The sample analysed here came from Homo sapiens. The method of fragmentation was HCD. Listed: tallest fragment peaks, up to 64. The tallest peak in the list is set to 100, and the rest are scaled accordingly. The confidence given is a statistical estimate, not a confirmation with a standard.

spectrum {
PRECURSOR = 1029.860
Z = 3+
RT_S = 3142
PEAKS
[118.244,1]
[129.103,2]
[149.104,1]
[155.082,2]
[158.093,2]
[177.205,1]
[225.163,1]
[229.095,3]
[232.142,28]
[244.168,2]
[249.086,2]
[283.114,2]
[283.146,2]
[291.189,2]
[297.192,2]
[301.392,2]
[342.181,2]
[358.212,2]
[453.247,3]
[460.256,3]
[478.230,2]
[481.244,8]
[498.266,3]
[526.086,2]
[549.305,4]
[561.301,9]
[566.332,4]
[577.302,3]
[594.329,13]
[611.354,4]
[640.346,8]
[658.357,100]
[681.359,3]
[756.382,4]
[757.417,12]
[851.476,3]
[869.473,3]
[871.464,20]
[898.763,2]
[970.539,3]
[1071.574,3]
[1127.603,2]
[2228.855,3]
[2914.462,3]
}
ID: [Acetyl]-DVIYPARISLREALC[Carbamidomethyl]GC[Carbamidomethyl]TVNVPTLDGR 90%
Modifications: acetylation on the N-terminus, carbamidomethylation on C15 and carbamidomethylation on C17
Elemental formula: C132H219N39O42S2
Theoretical neutral mass: 3086.5641 Da
Explained intensity: 66%
Source protein: DnaJ homolog subfamily B member 1 (DNAJB1, P25685)
Position in protein: 253-279
Organism: Homo sapiens
Stretches of unproven order: D1-I8, S9-C17, T18-V19, L24-D25, G26-R27
Fragment matches: 158.09 y_1-NH3, 232.14 y_2, 460.26 y_4, 561.30 y_5, 640.35 y_6-H2O, 658.36 y_6, 757.42 y_7, 871.46 y_8, 970.54 b_8, 1071.57 y_10